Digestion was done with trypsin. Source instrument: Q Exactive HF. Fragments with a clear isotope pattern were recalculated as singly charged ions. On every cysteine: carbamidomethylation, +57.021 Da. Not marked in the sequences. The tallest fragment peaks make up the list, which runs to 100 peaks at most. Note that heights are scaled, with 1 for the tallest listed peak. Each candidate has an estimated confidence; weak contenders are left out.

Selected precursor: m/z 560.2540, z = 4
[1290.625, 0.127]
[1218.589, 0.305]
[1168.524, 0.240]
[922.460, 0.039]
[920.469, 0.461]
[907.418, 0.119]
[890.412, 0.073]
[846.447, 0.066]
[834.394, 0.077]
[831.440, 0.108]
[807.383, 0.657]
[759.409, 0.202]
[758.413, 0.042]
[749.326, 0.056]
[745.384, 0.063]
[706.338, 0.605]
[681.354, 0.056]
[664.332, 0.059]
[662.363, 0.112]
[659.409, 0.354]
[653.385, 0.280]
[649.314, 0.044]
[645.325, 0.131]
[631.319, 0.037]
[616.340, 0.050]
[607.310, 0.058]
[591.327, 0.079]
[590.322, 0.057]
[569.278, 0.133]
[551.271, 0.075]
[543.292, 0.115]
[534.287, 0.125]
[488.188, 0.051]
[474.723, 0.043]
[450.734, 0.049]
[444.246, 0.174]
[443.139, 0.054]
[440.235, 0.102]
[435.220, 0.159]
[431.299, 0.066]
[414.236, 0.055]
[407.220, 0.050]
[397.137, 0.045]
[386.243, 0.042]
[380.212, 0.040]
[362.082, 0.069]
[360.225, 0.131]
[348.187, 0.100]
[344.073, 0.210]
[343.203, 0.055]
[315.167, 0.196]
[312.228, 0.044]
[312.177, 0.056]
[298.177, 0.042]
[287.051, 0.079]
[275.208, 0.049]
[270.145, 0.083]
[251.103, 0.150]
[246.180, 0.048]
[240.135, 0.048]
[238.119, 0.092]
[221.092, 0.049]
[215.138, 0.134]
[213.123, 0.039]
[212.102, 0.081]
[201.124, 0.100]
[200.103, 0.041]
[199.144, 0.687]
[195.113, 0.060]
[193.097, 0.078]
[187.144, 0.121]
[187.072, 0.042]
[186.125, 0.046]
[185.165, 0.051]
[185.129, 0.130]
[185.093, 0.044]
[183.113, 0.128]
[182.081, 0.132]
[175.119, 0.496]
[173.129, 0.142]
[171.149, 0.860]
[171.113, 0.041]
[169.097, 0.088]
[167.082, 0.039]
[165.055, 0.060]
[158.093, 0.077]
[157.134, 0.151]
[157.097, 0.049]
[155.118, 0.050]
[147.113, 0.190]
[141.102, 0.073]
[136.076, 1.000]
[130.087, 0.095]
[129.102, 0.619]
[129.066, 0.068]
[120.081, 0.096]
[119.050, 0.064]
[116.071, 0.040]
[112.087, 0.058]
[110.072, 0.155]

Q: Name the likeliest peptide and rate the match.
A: KLSDYGQDYGYNQHEQHR 0.99

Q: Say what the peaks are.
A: [(110.07, "immonium H"), (112.09, "immonium R-NH3"), (136.08, "immonium Y"), (158.09, "y1-NH3"), (175.12, "y1"), (312.18, "y2"), (440.24, "y3"), (444.25, "b4"), (474.72, "y7²⁺"), (551.27, "y4-H2O"), (569.28, "y4"), (607.31, "b5"), (664.33, "b6"), (706.34, "y5"), (834.39, "y6"), (907.42, "b8"), (1168.52, "y9")]

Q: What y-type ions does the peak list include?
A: y1, y2, y3, y4, y5, y6, y7 and y9.

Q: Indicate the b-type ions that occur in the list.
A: b4, b5, b6 and b8.

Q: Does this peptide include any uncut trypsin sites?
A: Count: 1. Location: after K1.

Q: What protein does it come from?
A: RRM domain-containing protein (LOC100845610, I1I319), residues 400 to 417.